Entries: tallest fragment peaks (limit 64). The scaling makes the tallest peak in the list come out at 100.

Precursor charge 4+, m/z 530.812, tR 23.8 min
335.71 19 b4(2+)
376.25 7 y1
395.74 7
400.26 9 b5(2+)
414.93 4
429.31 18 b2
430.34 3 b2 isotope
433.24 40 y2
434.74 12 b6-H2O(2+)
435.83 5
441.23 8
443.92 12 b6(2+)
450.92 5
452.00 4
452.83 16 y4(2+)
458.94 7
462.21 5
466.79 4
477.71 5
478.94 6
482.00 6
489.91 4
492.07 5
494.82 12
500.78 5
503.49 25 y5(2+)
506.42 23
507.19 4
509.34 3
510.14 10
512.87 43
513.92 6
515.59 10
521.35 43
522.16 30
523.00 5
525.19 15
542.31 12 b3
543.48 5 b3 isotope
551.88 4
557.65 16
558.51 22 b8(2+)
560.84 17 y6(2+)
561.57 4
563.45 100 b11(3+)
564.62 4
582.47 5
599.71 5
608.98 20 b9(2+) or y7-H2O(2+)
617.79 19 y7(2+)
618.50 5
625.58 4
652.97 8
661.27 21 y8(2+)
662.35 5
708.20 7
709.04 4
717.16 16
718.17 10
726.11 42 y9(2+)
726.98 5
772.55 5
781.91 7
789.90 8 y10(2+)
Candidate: K[TMT6plex]AIQESNDTNK[TMT6plex]GK[TMT6plex]
Reliability: fairly confident
Alternative assignments: [TMT6plex]-KAIQESNDTNK[TMT6plex]GK[TMT6plex] (doubtful)
Localization is not certain.
Mods: a TMT 6/10/11-plex tag on K1, a TMT 6/10/11-plex tag on K11 and a TMT 6/10/11-plex tag on K13; Chemical formula: C82[13C]12H161N22[15N]3O29; Monoisotopic mass: 2119.2206 Da; Matched intensity: 52%; Bond coverage: 10 of 12; Order not fixed by the main ion series: K1-A2, N10-K11

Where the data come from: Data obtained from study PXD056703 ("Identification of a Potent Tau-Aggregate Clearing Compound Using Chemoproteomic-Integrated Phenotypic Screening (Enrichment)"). The sample was obtained from Homo sapiens. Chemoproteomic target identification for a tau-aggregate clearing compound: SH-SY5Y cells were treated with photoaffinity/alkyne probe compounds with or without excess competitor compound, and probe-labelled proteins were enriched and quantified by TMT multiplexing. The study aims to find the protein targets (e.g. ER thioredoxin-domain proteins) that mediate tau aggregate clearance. Sample details: strain: SH-SY5Y; material: cell lysate; extract: streptavidin enrichment of probe-labelled proteins. Enzyme: trypsin. Instrument used: Orbitrap Fusion Lumos. Fragmentation used: CID. Fragments were measured at unit resolution, so match them within 0.5 m/z.